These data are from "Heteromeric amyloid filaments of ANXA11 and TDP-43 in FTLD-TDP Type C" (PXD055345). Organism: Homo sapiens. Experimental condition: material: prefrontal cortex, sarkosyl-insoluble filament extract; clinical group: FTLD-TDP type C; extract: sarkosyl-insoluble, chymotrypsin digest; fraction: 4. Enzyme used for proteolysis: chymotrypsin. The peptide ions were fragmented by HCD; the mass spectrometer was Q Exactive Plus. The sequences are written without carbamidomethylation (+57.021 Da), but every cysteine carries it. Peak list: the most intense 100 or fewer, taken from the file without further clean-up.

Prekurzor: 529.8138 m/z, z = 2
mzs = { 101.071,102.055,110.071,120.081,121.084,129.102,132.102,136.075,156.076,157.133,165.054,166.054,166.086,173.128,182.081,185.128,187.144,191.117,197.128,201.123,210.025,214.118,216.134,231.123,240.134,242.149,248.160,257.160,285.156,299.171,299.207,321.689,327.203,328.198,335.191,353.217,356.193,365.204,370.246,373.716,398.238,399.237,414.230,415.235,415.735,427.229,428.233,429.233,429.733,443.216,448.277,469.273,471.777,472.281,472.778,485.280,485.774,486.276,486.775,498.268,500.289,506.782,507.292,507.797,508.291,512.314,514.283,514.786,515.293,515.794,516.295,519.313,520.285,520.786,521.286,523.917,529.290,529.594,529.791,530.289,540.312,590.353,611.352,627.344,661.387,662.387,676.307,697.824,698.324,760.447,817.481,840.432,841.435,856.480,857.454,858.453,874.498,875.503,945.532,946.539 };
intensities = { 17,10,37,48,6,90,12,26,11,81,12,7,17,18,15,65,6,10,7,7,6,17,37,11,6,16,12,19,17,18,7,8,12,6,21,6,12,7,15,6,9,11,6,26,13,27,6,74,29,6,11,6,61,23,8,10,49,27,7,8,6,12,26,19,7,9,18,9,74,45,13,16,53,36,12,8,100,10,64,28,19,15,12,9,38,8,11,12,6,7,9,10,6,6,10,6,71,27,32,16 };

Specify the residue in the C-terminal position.
It is threonine (T).

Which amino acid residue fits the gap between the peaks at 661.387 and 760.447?
The separation is 99.060, consistent with valine (V) at residue mass 99.068.

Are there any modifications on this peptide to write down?
No.

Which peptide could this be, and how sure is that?
LAGGVAAAISKT
Match confidence: 99%

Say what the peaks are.
y2 248.160
y3 335.191
y4 448.277
y5 519.313
y6 590.353
y7 661.387
y8 760.447
y9 817.481
y10 874.498
y11 945.532
b2 185.128
b3 242.149
b4 299.171
b5 398.238
b6 469.273
b7 540.312
b8 611.352
y1-H2O 102.055
y10-H2O 856.480
y10-NH3^2+ 429.233
a2 157.133
a5 370.246
int. GGV 214.118
int. AGGV 285.156
int. AAAI 327.203
y10-NH3^2+ iso1 429.733
y7 iso1 662.387
y10 iso1 875.503
y11 iso1 946.539

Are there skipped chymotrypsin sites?
Missed sites: 1, after L1.

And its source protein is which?
ADP/ATP translocase 2 (SLC25A5, P05141), residues 13 to 24.

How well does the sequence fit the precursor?
m/z (calc) = 529.8139; error = -0.1 ppm.